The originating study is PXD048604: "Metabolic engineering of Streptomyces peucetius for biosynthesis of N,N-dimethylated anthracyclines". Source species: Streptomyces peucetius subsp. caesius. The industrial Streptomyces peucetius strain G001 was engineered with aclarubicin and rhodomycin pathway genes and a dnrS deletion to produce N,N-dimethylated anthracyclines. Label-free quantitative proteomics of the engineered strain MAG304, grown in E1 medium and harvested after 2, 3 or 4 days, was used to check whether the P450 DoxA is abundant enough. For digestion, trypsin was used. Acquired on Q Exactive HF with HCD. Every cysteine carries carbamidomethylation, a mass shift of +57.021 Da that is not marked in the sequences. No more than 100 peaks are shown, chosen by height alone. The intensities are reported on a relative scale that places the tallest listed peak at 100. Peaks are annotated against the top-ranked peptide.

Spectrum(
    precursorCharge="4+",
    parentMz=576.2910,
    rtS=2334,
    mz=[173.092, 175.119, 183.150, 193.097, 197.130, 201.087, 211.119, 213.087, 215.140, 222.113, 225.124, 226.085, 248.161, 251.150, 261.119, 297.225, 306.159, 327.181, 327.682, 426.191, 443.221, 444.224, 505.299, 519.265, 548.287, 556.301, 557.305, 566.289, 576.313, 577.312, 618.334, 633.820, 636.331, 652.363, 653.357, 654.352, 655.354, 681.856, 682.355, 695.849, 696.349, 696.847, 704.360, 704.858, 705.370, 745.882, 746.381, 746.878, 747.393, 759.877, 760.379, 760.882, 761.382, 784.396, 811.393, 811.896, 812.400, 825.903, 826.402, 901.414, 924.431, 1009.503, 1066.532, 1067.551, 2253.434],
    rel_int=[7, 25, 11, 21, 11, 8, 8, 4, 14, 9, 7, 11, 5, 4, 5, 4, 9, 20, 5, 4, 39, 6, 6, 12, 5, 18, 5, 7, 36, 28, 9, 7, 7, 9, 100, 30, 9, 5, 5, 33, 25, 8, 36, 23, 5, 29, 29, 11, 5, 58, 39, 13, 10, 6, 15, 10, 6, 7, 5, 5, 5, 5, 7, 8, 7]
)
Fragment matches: 175.119: y1+; 306.159: y2+; 443.221: y3+; 222.113: y3++; 556.301: y4+; 653.357: y5+; 327.181: y5++; 784.396: y6+; 519.265: b4+; 618.334: b5+; 695.849: b12++; 759.877: b13++; 426.191: y3-NH3+; 636.331: y5-NH3+; 211.119: b2-NH3+; 197.130: internal VP; 251.150: internal LH; 327.682: y5++ M+1; 444.224: y3+ M+1; 557.305: y4+ M+1; 696.349: b12++ M+1; 696.847: b12++ M+2; 760.379: b13++ M+1; 760.882: b13++ M+2; 761.382: b13++ M+3
Ranked matches:
* ARYQVPERFEGGQMPLHMR (prob. 99%)
Formula: C100H156N32O27S2
Theoretical neutral mass: 2301.1259 Da
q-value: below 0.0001
Measured neutral mass: 2301.135 Da